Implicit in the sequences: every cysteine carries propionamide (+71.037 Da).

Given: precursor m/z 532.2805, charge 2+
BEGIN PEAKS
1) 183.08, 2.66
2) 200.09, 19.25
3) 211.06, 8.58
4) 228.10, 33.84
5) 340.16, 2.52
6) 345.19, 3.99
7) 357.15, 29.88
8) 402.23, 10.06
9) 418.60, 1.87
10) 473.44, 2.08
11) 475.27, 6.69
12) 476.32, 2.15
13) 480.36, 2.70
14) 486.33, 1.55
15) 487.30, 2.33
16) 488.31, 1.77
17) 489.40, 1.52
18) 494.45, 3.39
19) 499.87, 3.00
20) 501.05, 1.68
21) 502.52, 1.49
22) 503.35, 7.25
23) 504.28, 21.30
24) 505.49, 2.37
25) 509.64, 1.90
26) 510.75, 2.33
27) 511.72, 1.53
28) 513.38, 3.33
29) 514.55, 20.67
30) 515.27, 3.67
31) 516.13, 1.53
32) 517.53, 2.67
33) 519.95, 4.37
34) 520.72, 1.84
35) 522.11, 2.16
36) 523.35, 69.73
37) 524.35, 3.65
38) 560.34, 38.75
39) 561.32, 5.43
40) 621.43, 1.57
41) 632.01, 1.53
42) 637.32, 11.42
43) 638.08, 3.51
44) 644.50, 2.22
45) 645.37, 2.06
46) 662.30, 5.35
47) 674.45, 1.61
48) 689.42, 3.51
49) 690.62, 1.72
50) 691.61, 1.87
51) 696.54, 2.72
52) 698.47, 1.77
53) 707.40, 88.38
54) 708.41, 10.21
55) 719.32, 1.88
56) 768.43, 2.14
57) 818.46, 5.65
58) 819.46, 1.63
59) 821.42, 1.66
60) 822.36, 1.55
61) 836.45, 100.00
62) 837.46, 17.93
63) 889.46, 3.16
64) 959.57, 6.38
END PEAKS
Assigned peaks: y4 = 402.23, y5 +T = 503.35, y6 +G = 560.34, y7 +F = 707.40, y8 +E = 836.45, y9 2+ +L = 475.27, b2 +NL = 228.10, b3 +E = 357.15, b4 +F = 504.28, b5 +G = 561.32, b6 +T = 662.30, b7 +G = 719.32, b9 +GL = 889.46, y7-H2O = 689.42, y8-H2O = 818.46, b2-NH3 = 211.06, b3-NH3 = 340.16, b4-NH3 = 487.30, a2 = 200.09, p-H2O 2+ = 523.35, y7 M+1 = 708.41, y8 M+1 = 837.46
Top candidate: NLEFGTGGLR
Posterior probability: 0.99
Modifications: none
Monoisotopic mass: 1062.5458 Da
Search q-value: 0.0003
Protein match: Phosphoglucomutase (pgmA, Q183L5)
Protein positions: 41-50
Protein's organism: Clostridioides difficile
Precursor neutral mass: 1062.546 Da

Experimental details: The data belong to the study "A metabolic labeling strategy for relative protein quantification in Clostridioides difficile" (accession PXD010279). Species sampled: Clostridioides difficile 630. Experimental condition: strain: 630Δerm; material: cells; extract: cytosolic protein fraction; medium: brain heart infusion (BHI) complex medium; time: late exponential phase; internal standard: 15N-labelled cells grown on 15N-CDCM. Protease: trypsin. Instrument and fragmentation method: LTQ Orbitrap Velos, CID. Fragment tolerance: 0.5 m/z.